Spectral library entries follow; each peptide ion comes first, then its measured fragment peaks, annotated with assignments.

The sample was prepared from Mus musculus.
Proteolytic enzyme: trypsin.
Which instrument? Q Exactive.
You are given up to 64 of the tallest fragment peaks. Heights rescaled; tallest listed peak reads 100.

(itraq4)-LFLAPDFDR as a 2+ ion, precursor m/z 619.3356
102.055: 11
110.071: 37
120.081: 51 = imm. F
136.076: 28
145.108: 74 = cleaved tag
158.093: 15 = y1-NH3+
159.092: 20
163.118: 14
175.119: 100 = y1+
183.149: 59
197.129: 8
211.144: 10
213.087: 14 = int. PD
216.182: 8
228.134: 10
228.182: 8
230.198: 16 = a1+
244.178: 11
246.156: 9
258.193: 34 = b1+
260.137: 8
261.160: 10 = int. FL
273.119: 9 = y2-NH3+
289.162: 11
291.215: 74
305.161: 7
360.156: 7 = int. PDF
378.247: 28
393.215: 8
404.300: 9
405.261: 31 = b2+
420.187: 8 = y3-NH3+
437.214: 74 = y3+
451.245: 21
460.272: 11
475.183: 15 = int. PDFD
490.352: 15 = a3+
518.347: 29 = b3+
520.264: 18
521.283: 9
551.275: 8
558.304: 9
575.330: 21
589.384: 19 = b4+
592.322: 8
593.326: 9
598.314: 13
632.268: 21 = y5-NH3+
649.293: 38 = y5+
650.350: 9
664.344: 9
688.416: 14
720.330: 40 = y6+
737.376: 8
761.396: 11
799.397: 10
833.416: 39 = y7+
848.448: 21
865.416: 8
866.420: 14
980.484: 70 = y8+
995.514: 50
1026.525: 13
1093.566: 75
Confidence in the match: very strong

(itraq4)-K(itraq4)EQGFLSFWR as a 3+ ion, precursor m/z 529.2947
120.081: 45 = imm. F
145.109: 12 = cleaved tag
158.092: 11 = y1-NH3+
159.092: 42 = imm. W
175.119: 42 = y1+
186.124: 7
195.159: 30
207.113: 5
209.156: 13 = b1++
228.182: 5
258.193: 6
259.680: 29
273.678: 25 = b2++
282.191: 12
291.215: 8
299.150: 4
323.710: 35
327.145: 9
334.155: 4 = int. FW
337.707: 51 = b3++
344.172: 27 = y2-NH3+
352.221: 11
357.262: 6
357.706: 4 = b4-NH3++
361.198: 13 = y2+
365.716: 5
366.218: 66 = b4++
402.246: 5
417.241: 18
425.254: 8
425.755: 100
431.240: 6 = b5-NH3++
439.253: 4
439.752: 40 = b5++
470.346: 4
475.263: 4
482.297: 7
491.240: 7 = y3-NH3+
496.295: 13 = b6++
508.266: 20 = y3+
523.293: 6 = precursor-H2O+++
523.622: 19 = precursor-NH3+++
539.810: 11 = b7++
546.350: 9 = b2+
588.346: 6
595.299: 88 = y4+
674.409: 7 = b3+
701.431: 11
706.402: 4
708.383: 51 = y5+
712.878: 4
721.390: 19
731.430: 19 = b4+
800.500: 12
850.504: 14 = a5+
855.452: 17 = y6+
878.499: 15 = b5+
912.473: 34 = y7+
913.584: 12
1023.506: 7 = y8-NH3+
1040.531: 9 = y8+
1060.604: 5 = b7-H2O+
1169.574: 9 = y9+
1297.669: 5
Confidence in the match: very strong

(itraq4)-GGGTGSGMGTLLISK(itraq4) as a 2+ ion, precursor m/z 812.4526
110.071: 20
136.076: 12
145.108: 93 = cleaved tag
145.114: 21
158.092: 13
159.092: 10
174.136: 7 = a1+
175.119: 100
212.103: 13
216.098: 9 = int. GGT
230.198: 30
258.194: 31
272.135: 14
272.172: 12
273.119: 7 = int. GGTG
288.204: 8
291.214: 40 = y1+
313.151: 7
316.173: 13 = b3+
347.170: 10
350.147: 8
372.237: 7
378.247: 77 = y2+
399.211: 8 = b4-H2O+
402.246: 65
456.233: 9 = b5-H2O+
472.299: 7
474.244: 10 = b5+
476.225: 36
491.331: 28 = y3+
500.297: 8
501.299: 10
510.234: 12
515.210: 7
517.274: 8
561.276: 9 = b6+
591.255: 7
600.288: 9 = b7-H2O+
604.418: 17 = y4+
605.346: 8
607.287: 11
618.296: 24 = b7+
719.355: 8
720.363: 16
749.339: 14 = b8+
803.444: 7 = precursor-H2O++
806.364: 10 = b9+
850.391: 51
851.394: 67
863.385: 9
875.570: 9 = y7+
889.392: 20 = b10-H2O+
907.402: 22 = b10+
966.424: 13
1020.491: 24 = b11+
1053.459: 18
1123.476: 11
1133.579: 15 = b12+
1251.532: 9
1268.536: 13
1348.556: 11
1364.591: 13
1365.591: 61
1478.670: 34
Confidence in the match: very strong

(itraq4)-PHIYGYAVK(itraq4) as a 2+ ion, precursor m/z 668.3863
110.071: 5 = imm. H
136.076: 10 = imm. Y
145.108: 38 = cleaved tag
175.119: 17
207.124: 5
216.182: 6
235.119: 37
242.162: 15 = b1+
244.178: 5
246.193: 4
251.150: 5 = int. HI
285.167: 4
286.151: 10
291.215: 100 = y1+
292.129: 8 = int. GYA
303.177: 79
348.203: 10
348.237: 9
351.226: 27 = a2+
359.205: 24
377.195: 4
379.221: 77 = b2+
384.154: 11 = int. YGY
390.283: 44 = y2+
402.247: 4
430.242: 12
447.269: 6
455.192: 8 = int. YGYA
461.320: 35 = y3+
464.310: 27 = a3+
492.305: 41 = b3+
505.237: 37
530.306: 6
540.293: 4
558.301: 19
564.325: 6
568.285: 6
607.829: 7
624.384: 18 = y4+
627.374: 7 = a4+
631.315: 8
655.369: 19 = b4+
681.406: 46 = y5+
703.357: 8
712.391: 18 = b5+
731.350: 11
774.391: 10
778.385: 12
802.388: 19
819.413: 5
844.469: 68 = y6+
847.459: 12 = a6+
875.454: 20 = b6+
901.457: 13
906.445: 5
946.491: 21 = b7+
957.553: 31 = y7+
977.480: 17
1033.511: 4
1045.562: 7 = b8+
1092.507: 16
1094.611: 19 = y8+
1190.670: 4
1191.675: 83
Confidence in the match: very strong